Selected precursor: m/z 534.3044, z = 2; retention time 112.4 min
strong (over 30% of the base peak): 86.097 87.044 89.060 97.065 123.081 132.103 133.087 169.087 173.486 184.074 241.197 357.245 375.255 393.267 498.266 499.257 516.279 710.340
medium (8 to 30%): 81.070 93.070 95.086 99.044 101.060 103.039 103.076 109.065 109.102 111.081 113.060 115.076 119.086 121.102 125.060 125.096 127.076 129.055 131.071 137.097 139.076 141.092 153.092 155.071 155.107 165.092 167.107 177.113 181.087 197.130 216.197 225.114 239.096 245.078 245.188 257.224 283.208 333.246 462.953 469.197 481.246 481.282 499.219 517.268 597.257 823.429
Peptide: [Gln->pyro-Glu]-QLDEQILLL
Probability: 0.99
Modifications: cyclisation to pyroglutamate on the N-terminus
Calculated monoisotopic mass: 1066.5910 Da
Explained intensity: 17%
Bond coverage: 5 of 8
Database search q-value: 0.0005
From protein: PALM2-AKAP2 fusion protein (PALM2AKAP2, Q9Y2D5)
Order taken from the database: Q1-E4
Fragment assignments: 86.097: immonium L/I; 132.103: y1; 710.340: b6; 597.257: b5; 823.429: b7; 469.197: b4; 245.188: y2; 197.130: a2

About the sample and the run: The sample analysed here came from Homo sapiens. Recorded for this sample: run type: fraction series; strain: SK-N-MC expressing HLA-A*02:01; material: cells; health: Ewing sarcoma; treatment: interferon gamma; dose: 100 IU/mL; time: 24 h; extract: HLA class I peptides (bb7.2 immunoprecipitation); fraction: 4. No protease step here; the peptides were measured undigested. These are HCD spectra acquired on Orbitrap Fusion.